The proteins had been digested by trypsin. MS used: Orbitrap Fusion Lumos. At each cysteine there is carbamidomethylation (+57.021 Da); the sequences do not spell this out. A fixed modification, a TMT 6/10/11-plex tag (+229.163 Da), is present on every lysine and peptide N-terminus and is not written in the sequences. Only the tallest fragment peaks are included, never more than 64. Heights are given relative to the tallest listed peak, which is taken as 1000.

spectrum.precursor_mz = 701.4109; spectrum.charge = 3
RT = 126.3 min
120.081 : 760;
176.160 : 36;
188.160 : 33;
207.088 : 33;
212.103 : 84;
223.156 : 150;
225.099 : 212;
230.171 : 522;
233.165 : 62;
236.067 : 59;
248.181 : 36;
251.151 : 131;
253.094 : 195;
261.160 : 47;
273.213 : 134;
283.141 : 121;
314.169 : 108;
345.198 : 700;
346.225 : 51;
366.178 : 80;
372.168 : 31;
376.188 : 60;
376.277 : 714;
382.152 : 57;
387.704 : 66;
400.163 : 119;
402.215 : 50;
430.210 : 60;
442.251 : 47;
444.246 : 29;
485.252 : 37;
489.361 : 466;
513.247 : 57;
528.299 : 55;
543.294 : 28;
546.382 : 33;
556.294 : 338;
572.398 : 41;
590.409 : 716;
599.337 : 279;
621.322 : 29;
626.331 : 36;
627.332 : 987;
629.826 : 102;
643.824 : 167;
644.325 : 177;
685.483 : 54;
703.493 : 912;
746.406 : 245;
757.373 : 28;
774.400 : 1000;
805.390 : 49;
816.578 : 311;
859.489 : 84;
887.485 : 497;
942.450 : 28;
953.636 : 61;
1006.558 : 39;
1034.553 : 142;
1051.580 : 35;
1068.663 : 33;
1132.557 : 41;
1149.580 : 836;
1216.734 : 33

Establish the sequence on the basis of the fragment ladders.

A precursor at m/z 701.4109 with charge 3+ means a neutral mass of 2101.211 Da.

y series read C-terminus first; origin at water plus a proton (19.018):
y1 376.277: +357.259 = K(+229.16)
y2 489.361: +113.084 = L/I
y3 590.409: +101.048 = T
y4 703.493: +113.084 = L/I
y5 816.578: +113.085 = L/I
y6 953.636: +137.058 = H
y7 1068.663: +115.027 = D
Delta mass, final y ion to intact peptide (MH+): 1033.56 = a stretch that the mass alone does not identify

b series read N-terminus first; origin at a proton (1.007):
b1 345.198: +344.191 = D with the terminal +229.16
b2 442.251: +97.053 = P
b3 556.294: +114.043 = N
b4 627.332: +71.038 = A
b5 774.400: +147.068 = F
b6 887.485: +113.085 = L/I
b7 1034.553: +147.068 = F
b8 1149.580: +115.027 = D

The spectrum is assigned to DPNAFLFDHLLTLK, calculated mass 2101.198 Da. Caveat: nothing in these steps tells L from I.

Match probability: 99%
Explained peaks: immonium F at 120.08, PN internal at 212.10, HL-28 internal at 223.16, DH-28 internal at 225.10, cleaved tag at 230.17, FL-28 internal at 233.17, HL internal at 251.15, DH internal at 253.09, FL internal at 261.16, PNA internal at 283.14, b1 at 345.20, DHL internal at 366.18, LFD internal at 376.19, y1 at 376.28, FDH internal at 400.16, PNAF internal at 430.21, b2 at 442.25, y2 at 489.36, LFDH internal at 513.25, a3 at 528.30, PNAFL internal at 543.29, b3 at 556.29, y3-18 at 572.40, y3 at 590.41, a4 at 599.34, b4 at 627.33, b9^2+ at 643.82, b9^2+ iso1 at 644.33, y4-18 at 685.48, y4 at 703.49, a5 at 746.41, b5-17 at 757.37, b5 at 774.40, y5 at 816.58, a6 at 859.49, b6 at 887.49, y6 at 953.64, a7 at 1006.56, b7 at 1034.55, y7 at 1068.66, b8-17 at 1132.56, b8 at 1149.58